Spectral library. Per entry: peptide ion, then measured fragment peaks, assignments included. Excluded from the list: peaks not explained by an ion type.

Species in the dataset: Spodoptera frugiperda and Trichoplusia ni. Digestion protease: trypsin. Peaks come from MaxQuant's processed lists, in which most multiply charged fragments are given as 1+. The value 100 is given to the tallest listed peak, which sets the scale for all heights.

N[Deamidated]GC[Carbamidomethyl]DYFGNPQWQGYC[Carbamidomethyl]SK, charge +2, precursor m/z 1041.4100
- (120.081, 15) [Imm-F]
- (129.102, 14) [y_1-H2O+]
- (130.087, 8) [y_1-NH3+]
- (133.043, 25) [Imm-C(cam)]
- (136.076, 18) [Imm-Y]
- (147.113, 15) [y_1+]
- (172.072, 5) [internal-GN]
- (173.056, 5) [b_2+]
- (218.060, 5) [internal-GC[Carbamidomethyl]]
- (226.118, 26) [internal-PQ]
- (234.145, 18) [y_2+]
- (276.065, 16) [internal-C[Carbamidomethyl]D]
- (279.098, 6) [internal-DY]
- (305.088, 5) [a_3+]
- (319.141, 4) [internal-FGN]
- (333.086, 27) [b_3+]
- (349.152, 4) [internal-QGY]
- (377.146, 5) [y_3-NH3+]
- (394.175, 39) [y_3+]
- (412.198, 11) [internal-PQW]
- (430.102, 21) [b_4-H2O+]
- (439.129, 12) [internal-C[Carbamidomethyl]DY]
- (448.113, 27) [b_4+]
- (468.153, 5) [internal-GYC[Carbamidomethyl]S]
- (557.237, 11) [y_4+]
- (583.181, 6) [a_5+]
- (593.162, 6) [b_5-H2O+]
- (611.176, 14) [b_5+]
- (614.260, 65) [y_5+]
- (724.312, 8) [y_6-H2O+]
- (725.294, 29) [y_6-NH3+]
- (742.320, 26) [y_6+]
- (758.247, 4) [b_6+]
- (797.260, 5) [b_7-H2O+]
- (815.265, 5) [b_7+]
- (928.398, 41) [y_7+]
- (1039.435, 6) [y_8-NH3+]
- (1136.492, 6) [y_9-NH3+]
- (1153.510, 100) [y_9+]
- (1324.576, 26) [y_11+]
- (1471.633, 6) [y_12+]
Chance of being right: 0.99

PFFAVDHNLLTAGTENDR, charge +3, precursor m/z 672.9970
- (110.072, 35) [Imm-H]
- (120.081, 40) [Imm-F]
- (158.092, 5) [y_1-NH3+]
- (171.113, 4) [internal-AV]
- (175.119, 50) [y_1+]
- (217.134, 100) [a_2+]
- (218.134, 10) [a_2+ iso1]
- (219.113, 7) [internal-FA]
- (245.129, 50) [b_2+]
- (252.110, 8) [internal-HN]
- (253.093, 9) [internal-DH]
- (267.149, 6) [internal-FF-CO]
- (295.144, 8) [internal-FF]
- (366.180, 6) [internal-FFA]
- (367.135, 13) [internal-DHN]
- (387.158, 6) [y_3-NH3+]
- (392.196, 17) [b_3+]
- (404.186, 13) [y_3+]
- (463.236, 8) [b_4+]
- (466.204, 4) [internal-VDHN]
- (480.221, 6) [y_9-NH3++]
- (533.231, 8) [y_4+]
- (634.278, 9) [y_5+]
- (677.331, 9) [b_6+]
- (691.299, 43) [y_6+]
- (762.335, 37) [y_7+]
- (814.386, 31) [b_7+]
- (863.384, 75) [y_8+]
- (900.436, 6) [a_8+]
- (928.431, 81) [b_8+]
- (958.455, 7) [y_9-H2O+]
- (976.468, 37) [y_9+]
- (1013.524, 22) [a_9+]
- (1041.514, 10) [b_9+]
- (1089.554, 17) [y_10+]
- (1203.598, 17) [y_11+]
- (1340.659, 10) [y_12+]
- (1754.838, 5) [y_16-H2O+]
Chance of being right: 0.99

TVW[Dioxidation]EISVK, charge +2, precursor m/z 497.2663
- (129.102, 13) [y_1-H2O+]
- (130.086, 8) [y_1-NH3+]
- (147.113, 15) [y_1+]
- (173.129, 100) [a_2+]
- (183.113, 7) [b_2-H2O+]
- (201.123, 14) [b_2+]
- (215.139, 4) [y_4-NH3++]
- (246.181, 5) [y_2+]
- (333.213, 17) [y_3+]
- (419.191, 2) [b_3+]
- (446.297, 9) [y_4+]
- (447.187, 2) [internal-VW[Dioxidation]E]
- (461.203, 5) [internal-W[Dioxidation]EI]
- (530.223, 7) [b_4-H2O+]
- (548.235, 4) [b_4+]
- (557.329, 2) [y_5-H2O+]
- (575.341, 7) [y_5+]
- (776.382, 7) [y_6-NH3+]
- (793.409, 19) [y_6+]
Chance of being right: 0.90

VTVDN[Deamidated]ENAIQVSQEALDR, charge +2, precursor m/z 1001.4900
- (158.092, 6) [y_1-NH3+]
- (173.128, 31) [a_2+]
- (175.119, 68) [y_1+]
- (183.113, 25) [b_2-H2O+]
- (186.087, 6) [internal-NA]
- (201.123, 43) [b_2+]
- (215.103, 5) [internal-VD]
- (217.082, 6) [internal-N[Deamidated]E-CO]
- (245.076, 6) [internal-N[Deamidated]E]
- (282.181, 17) [b_3-H2O+]
- (290.145, 11) [y_2+]
- (299.171, 7) [internal-NAI]
- (316.149, 11) [internal-TVD]
- (342.091, 4) [internal-DN[Deamidated]E-H2O]
- (359.119, 7) [internal-N[Deamidated]EN]
- (360.102, 10) [internal-DN[Deamidated]E]
- (403.230, 12) [y_3+]
- (415.223, 7) [b_4+]
- (430.153, 9) [internal-N[Deamidated]ENA]
- (474.149, 4) [internal-DN[Deamidated]EN]
- (474.266, 27) [y_4+]
- (603.311, 11) [y_5+]
- (731.368, 9) [y_6+]
- (818.399, 84) [y_7+]
- (844.365, 5) [b_8+]
- (917.467, 52) [y_8+]
- (1027.515, 7) [y_9-H2O+]
- (1028.505, 26) [y_9-NH3+]
- (1045.525, 100) [y_9+]
- (1158.609, 60) [y_10+]
- (1229.646, 30) [y_11+]
- (1326.666, 6) [y_12-NH3+]
- (1343.689, 55) [y_12+]
- (1472.736, 7) [y_13+]
- (1587.759, 23) [y_14+]
- (1702.783, 8) [y_15+]
- (1703.774, 10) [y_15+ iso1]
Chance of being right: 0.99